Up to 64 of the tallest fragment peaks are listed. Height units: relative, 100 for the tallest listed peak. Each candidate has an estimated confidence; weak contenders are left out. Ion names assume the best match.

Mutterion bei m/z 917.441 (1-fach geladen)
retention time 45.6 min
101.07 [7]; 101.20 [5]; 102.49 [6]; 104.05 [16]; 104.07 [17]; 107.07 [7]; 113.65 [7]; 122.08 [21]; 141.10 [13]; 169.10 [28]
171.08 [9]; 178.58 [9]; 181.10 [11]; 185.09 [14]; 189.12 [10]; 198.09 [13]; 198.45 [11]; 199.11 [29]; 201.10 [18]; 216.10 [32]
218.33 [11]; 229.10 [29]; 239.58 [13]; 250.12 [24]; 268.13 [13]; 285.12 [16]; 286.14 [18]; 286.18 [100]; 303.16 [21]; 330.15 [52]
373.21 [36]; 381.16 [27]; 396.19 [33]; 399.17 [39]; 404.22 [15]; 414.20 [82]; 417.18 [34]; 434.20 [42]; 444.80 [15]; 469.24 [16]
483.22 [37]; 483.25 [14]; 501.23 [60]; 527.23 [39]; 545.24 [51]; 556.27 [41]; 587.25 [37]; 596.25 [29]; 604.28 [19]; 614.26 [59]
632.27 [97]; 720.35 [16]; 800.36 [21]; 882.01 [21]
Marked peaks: imm. Q (101.07), imm. M (104.05), int(PA-CO) (141.10), int(PA) (169.10), int(PT-H2O) (181.10), int(SP) (185.09), y2 (189.12), int(SQ-H2O) (198.09), int(PT) (199.11), a2 (201.10), int(SQ) (216.10), b2 (229.10), int(PTS-H2O) (268.13), int(PTS) (286.14), y3 (286.18), b3 (330.15), y4 (373.21), b4-H2O (399.17), int(PTSQ) (414.20), b4 (417.18), y5-H2O (483.25), int(PTSQS) (501.23), b5-H2O (527.23), b5 (545.24), a6 (604.28), b6-H2O (614.26), b6 (632.27), b8 (800.36)
Interpretation: MPTSQSPAV (prob. 99%)
PTMs: none; Intensity explained: 65%; Bonds covered: 7 of 8; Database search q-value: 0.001; Species: Homo sapiens; Precursor neutral mass: 916.434 Da; Order not shown by the fragments: M1-P2

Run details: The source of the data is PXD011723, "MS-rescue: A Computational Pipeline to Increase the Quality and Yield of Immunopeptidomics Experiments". The analysed material came from Homo sapiens. Immunopeptidomics of the Jurkat T-cell leukemia line, in which HLA class I peptides were isolated after cell lysis with different detergents at concentrations above or below their critical micelle concentration. The data serve to test a computational pipeline that refines peptide-spectrum assignment using the HLA allele binding specificities of the cell line. The sample: strain: Jurkat; material: cells; health: T-cell acute lymphoblastic leukemia; treatment: lysis with Triton X-100; dose: 0.113% (w/v); detergent concentration: high relative to critical micelle concentration; extract: HLA class I immunoprecipitation (W6/32); fraction: pooled even fractions. Prep note: protease digestion skipped. For these measurements the instrument was Orbitrap Fusion Lumos.